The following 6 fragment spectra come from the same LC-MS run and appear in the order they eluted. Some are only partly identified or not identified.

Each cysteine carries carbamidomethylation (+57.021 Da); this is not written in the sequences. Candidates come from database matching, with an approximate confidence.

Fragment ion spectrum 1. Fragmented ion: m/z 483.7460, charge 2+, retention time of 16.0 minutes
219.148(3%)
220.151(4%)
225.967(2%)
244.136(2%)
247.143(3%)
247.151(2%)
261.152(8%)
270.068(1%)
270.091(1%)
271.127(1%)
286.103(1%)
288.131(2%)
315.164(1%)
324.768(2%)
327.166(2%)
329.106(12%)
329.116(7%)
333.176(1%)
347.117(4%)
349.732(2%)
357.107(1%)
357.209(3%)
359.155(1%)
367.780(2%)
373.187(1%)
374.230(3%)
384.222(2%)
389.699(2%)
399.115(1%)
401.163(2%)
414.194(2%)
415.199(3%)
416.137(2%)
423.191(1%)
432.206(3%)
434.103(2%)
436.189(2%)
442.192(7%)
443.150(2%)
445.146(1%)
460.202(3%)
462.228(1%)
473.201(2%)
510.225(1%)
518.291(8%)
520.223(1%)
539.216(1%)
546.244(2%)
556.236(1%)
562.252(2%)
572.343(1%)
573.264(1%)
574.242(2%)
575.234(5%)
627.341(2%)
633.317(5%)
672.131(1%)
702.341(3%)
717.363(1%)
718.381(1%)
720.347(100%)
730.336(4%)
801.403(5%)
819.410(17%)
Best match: FVSDGSINK (85%) or FVSDGTVNK (10%)
More than one sequence is compatible with the scan.
Modified residues: none
Measured neutral mass: 965.477 Da
Peak labels (best match):
219.148(3%) a2
220.151(4%) unknown
225.967(2%) unknown
244.136(2%) unknown
247.143(3%) b2
247.151(2%) unknown
261.152(8%) y2
270.068(1%) unknown
270.091(1%) unknown
271.127(1%) unknown
286.103(1%) unknown
288.131(2%) unknown
315.164(1%) internal SIN
324.768(2%) unknown
327.166(2%) unknown
329.106(12%) unknown
329.116(7%) unknown
333.176(1%) unknown
347.117(4%) internal SDGS
349.732(2%) unknown
357.107(1%) unknown
357.209(3%) y3-NH3
359.155(1%) internal VSDG
367.780(2%) unknown
373.187(1%) unknown
374.230(3%) unknown
384.222(2%) unknown
389.699(2%) unknown
399.115(1%) unknown
401.163(2%) unknown
414.194(2%) unknown
415.199(3%) unknown
416.137(2%) unknown
423.191(1%) unknown
432.206(3%) unknown
434.103(2%) unknown
436.189(2%) unknown
442.192(7%) unknown
443.150(2%) unknown
445.146(1%) unknown
460.202(3%) unknown
462.228(1%) unknown
473.201(2%) unknown
510.225(1%) unknown
518.291(8%) y5
520.223(1%) unknown
539.216(1%) unknown
546.244(2%) unknown
556.236(1%) unknown
562.252(2%) unknown
572.343(1%) unknown
573.264(1%) unknown
574.242(2%) unknown
575.234(5%) b6-H2O
627.341(2%) unknown
633.317(5%) y6
672.131(1%) unknown
702.341(3%) y7-H2O
717.363(1%) unknown
718.381(1%) unknown
720.347(100%) y7
730.336(4%) unknown
801.403(5%) y8-H2O
819.410(17%) y8

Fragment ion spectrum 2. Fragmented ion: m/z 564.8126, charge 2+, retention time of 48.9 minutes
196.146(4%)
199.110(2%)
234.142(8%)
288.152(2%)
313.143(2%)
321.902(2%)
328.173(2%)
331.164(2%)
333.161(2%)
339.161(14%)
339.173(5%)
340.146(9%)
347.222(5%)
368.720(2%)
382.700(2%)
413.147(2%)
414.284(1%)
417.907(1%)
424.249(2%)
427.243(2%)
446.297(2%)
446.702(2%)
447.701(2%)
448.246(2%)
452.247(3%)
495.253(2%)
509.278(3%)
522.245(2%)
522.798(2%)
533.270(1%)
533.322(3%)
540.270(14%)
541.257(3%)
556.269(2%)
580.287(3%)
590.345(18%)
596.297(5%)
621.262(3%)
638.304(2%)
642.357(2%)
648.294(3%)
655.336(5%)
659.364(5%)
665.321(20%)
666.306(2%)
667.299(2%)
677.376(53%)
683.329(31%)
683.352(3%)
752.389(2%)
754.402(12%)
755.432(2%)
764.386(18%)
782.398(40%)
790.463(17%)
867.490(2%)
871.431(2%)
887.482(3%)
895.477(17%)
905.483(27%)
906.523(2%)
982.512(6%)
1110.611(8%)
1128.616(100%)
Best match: unidentified
Measured neutral mass: 1127.611 Da

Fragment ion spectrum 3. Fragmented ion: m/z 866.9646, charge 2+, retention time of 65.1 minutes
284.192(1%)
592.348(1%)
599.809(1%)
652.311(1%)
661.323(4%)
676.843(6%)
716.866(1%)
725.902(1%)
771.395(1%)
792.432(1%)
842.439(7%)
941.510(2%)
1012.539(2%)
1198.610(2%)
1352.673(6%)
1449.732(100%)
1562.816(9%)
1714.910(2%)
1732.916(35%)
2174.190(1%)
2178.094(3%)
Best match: GILPPGGEAVATETHRK (99%)
Modified residues: none
Taxon: Bos taurus
Measured neutral mass: 1731.915 Da
Termini: one end was not made by the enzyme
Peak labels:
284.192(1%) b3
592.348(1%) b7
599.809(1%) y11++
652.311(1%) unknown
661.323(4%) unknown
676.843(6%) y13++
716.866(1%) y14-NH3++
725.902(1%) unknown
771.395(1%) y6
792.432(1%) unknown
842.439(7%) y7
941.510(2%) y8
1012.539(2%) y9
1198.610(2%) y11
1352.673(6%) y13
1449.732(100%) y14
1562.816(9%) y15
1714.910(2%) unknown
1732.916(35%) p
2174.190(1%) unknown
2178.094(3%) unknown

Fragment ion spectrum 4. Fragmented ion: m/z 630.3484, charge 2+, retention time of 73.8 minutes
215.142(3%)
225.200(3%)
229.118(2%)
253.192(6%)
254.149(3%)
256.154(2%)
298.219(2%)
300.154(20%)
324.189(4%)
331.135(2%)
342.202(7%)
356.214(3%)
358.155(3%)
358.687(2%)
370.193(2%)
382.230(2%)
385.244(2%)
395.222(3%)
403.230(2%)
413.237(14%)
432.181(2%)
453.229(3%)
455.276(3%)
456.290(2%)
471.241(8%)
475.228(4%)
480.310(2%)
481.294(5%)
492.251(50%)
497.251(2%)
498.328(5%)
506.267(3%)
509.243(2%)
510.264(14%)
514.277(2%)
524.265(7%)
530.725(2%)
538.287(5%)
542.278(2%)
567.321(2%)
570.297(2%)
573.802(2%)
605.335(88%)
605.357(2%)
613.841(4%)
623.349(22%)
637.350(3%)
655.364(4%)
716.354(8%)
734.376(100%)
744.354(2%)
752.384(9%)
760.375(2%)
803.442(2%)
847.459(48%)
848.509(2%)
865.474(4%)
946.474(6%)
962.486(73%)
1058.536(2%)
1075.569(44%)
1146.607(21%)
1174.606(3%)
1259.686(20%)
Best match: no confident match
Measured neutral mass: 1258.682 Da

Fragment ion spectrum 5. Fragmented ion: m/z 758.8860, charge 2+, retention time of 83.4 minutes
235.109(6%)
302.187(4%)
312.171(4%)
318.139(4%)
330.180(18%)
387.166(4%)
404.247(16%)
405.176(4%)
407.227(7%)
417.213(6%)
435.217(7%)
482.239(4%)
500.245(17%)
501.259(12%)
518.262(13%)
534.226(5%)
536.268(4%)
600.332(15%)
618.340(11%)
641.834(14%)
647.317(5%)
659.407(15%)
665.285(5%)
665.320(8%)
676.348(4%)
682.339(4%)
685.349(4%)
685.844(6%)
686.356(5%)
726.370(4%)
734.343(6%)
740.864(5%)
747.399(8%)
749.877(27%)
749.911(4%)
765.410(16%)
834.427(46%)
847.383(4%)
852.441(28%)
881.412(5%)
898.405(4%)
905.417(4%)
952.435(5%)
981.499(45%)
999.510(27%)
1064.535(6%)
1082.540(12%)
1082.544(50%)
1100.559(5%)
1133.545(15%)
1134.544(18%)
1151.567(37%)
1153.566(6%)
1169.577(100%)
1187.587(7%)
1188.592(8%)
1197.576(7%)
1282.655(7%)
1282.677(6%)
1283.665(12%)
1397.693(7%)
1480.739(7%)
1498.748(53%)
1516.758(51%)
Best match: FSIST(-h2o)FSFVDSVAK (75%) or FSISTFS(-h2o)FVDSVAK (10%)
The doubt is over which residue is modified.
Taxon: Bos taurus
Measured neutral mass: 1515.757 Da
Peak labels (best match):
235.109(6%) b2
302.187(4%) unknown
312.171(4%) unknown
318.139(4%) unknown
330.180(18%) b3-H2O
387.166(4%) unknown
404.247(16%) y4
405.176(4%) internal ST(-h2o)FS
407.227(7%) a4
417.213(6%) b4-H2O
435.217(7%) b4
482.239(4%) unknown
500.245(17%) b5-H2O
501.259(12%) y5-H2O
518.262(13%) b5
534.226(5%) unknown
536.268(4%) unknown
600.332(15%) y6-H2O
618.340(11%) y6
641.834(14%) y12++
647.317(5%) b6-H2O
659.407(15%) unknown
665.285(5%) unknown
665.320(8%) b6
676.348(4%) y13-H2O++
682.339(4%) unknown
685.349(4%) y13++
685.844(6%) unknown
686.356(5%) unknown
726.370(4%) unknown
734.343(6%) b7-H2O
740.864(5%) unknown
747.399(8%) y7-H2O
749.877(27%) p-H2O++
749.911(4%) unknown
765.410(16%) y7
834.427(46%) y8-H2O
847.383(4%) unknown
852.441(28%) y8
881.412(5%) b8-H2O
898.405(4%) unknown
905.417(4%) unknown
952.435(5%) unknown
981.499(45%) y9-H2O
999.510(27%) y9
1064.535(6%) y10-H2O
1082.540(12%) unknown
1082.544(50%) y10
1100.559(5%) unknown
1133.545(15%) unknown
1134.544(18%) unknown
1151.567(37%) y11-H2O
1153.566(6%) unknown
1169.577(100%) y11
1187.587(7%) unknown
1188.592(8%) unknown
1197.576(7%) unknown
1282.655(7%) y12
1282.677(6%) unknown
1283.665(12%) unknown
1397.693(7%) unknown
1480.739(7%) unknown
1498.748(53%) unknown
1516.758(51%) p

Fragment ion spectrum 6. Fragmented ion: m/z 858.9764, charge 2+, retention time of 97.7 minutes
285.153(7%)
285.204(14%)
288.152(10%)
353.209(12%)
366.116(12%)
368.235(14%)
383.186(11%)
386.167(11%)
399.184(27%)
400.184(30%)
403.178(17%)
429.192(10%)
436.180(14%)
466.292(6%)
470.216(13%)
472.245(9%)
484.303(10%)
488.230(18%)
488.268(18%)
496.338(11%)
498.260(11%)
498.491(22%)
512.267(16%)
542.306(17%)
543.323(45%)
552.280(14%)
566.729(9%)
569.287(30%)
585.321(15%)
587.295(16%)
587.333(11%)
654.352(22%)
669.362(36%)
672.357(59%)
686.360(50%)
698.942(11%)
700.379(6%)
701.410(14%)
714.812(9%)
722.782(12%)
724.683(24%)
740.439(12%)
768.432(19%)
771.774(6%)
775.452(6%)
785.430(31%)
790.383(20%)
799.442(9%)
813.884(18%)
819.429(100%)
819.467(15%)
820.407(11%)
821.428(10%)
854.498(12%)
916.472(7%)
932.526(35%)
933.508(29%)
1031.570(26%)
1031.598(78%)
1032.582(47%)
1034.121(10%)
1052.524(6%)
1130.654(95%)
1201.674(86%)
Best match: TVSDLAVVLFET(-h2o)ATLR (45%) or TVSDLAVVLFETAT(-h2o)LR (45%)
The doubt is over which residue is modified.
Taxon: Bos taurus
Measured neutral mass: 1715.938 Da
Peak labels (best match):
285.153(7%) unknown
285.204(14%) unknown
288.152(10%) b3
353.209(12%) unknown
366.116(12%) unknown
368.235(14%) unknown
383.186(11%) unknown
386.167(11%) unknown
399.184(27%) unknown
400.184(30%) unknown
403.178(17%) b4
429.192(10%) unknown
436.180(14%) unknown
466.292(6%) unknown
470.216(13%) unknown
472.245(9%) unknown
484.303(10%) unknown
488.230(18%) unknown
488.268(18%) unknown
496.338(11%) unknown
498.260(11%) b5-H2O
498.491(22%) unknown
512.267(16%) unknown
542.306(17%) unknown
543.323(45%) y5
552.280(14%) unknown
566.729(9%) unknown
569.287(30%) b6-H2O
585.321(15%) unknown
587.295(16%) b6
587.333(11%) unknown
654.352(22%) y6-H2O
669.362(36%) unknown
672.357(59%) y6
686.360(50%) b7
698.942(11%) unknown
700.379(6%) unknown
701.410(14%) unknown
714.812(9%) unknown
722.782(12%) unknown
724.683(24%) unknown
740.439(12%) unknown
768.432(19%) unknown
771.774(6%) unknown
775.452(6%) unknown
785.430(31%) b8
790.383(20%) unknown
799.442(9%) y15-H2O++
813.884(18%) unknown
819.429(100%) y7
819.467(15%) unknown
820.407(11%) unknown
821.428(10%) unknown
854.498(12%) unknown
916.472(7%) unknown
932.526(35%) y8
933.508(29%) unknown
1031.570(26%) unknown
1031.598(78%) y9
1032.582(47%) unknown
1034.121(10%) unknown
1052.524(6%) unknown
1130.654(95%) y10
1201.674(86%) y11

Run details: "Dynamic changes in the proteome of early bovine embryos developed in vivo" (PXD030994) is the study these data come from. Sample origin: Bos taurus. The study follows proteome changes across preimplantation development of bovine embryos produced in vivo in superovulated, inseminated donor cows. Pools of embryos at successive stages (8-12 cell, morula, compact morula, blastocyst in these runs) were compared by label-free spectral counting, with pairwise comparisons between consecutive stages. Sample conditions: strain: Holstein (donor dams); material: pooled embryos; setting: developed in vivo; time: 8-12 cell stage. Digestion enzyme: trypsin. Recorded on timsTOF Pro.